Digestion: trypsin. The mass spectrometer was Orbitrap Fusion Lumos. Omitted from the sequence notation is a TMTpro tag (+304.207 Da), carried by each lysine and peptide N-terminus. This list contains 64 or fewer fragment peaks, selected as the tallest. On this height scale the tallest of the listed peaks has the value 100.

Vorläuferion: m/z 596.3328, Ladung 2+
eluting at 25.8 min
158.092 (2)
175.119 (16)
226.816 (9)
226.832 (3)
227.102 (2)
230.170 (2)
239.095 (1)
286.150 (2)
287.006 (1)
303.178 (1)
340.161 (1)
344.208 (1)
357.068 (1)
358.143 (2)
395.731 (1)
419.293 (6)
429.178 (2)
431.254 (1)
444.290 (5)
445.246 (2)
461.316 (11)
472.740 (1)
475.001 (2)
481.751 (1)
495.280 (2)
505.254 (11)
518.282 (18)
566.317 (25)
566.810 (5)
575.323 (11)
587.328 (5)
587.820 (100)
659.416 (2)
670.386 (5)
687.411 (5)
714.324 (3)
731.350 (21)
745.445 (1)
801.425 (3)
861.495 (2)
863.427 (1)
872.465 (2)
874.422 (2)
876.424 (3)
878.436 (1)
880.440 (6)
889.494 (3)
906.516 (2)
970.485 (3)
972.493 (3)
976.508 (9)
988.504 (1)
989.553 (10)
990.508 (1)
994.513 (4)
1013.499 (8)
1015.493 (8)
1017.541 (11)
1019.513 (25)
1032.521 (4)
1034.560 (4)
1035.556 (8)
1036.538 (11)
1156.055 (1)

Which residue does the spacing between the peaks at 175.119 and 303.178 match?
A difference of 128.059 is observed; it matches glutamine (Q), residue mass 128.059.

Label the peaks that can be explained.
parent-NH3++ 587.820; y(6) 731.350; y(1) 175.119; b(6) 1017.541; y(4) 505.254; b(1) 461.316; a(6) 989.553; parent-H2O++ 587.328; b(3)-NH3 670.386; b(3) 687.411; y(6)-NH3 714.324; b(4)-NH3 801.425; b(5) 889.494; a(3) 659.416; a(5) 861.495; b(5)-NH3 872.465; b(5)++ 445.246; internal-PEMA 429.178; y(1)-NH3 158.092; y(2)-NH3 286.150; internal-PEM 358.143; internal-PE 227.102; y(2) 303.178

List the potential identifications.
RPEMAQR (confidence 85%)

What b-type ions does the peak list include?
b1, b3, b5 and b6.

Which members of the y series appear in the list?
y1, y2, y4 and y6.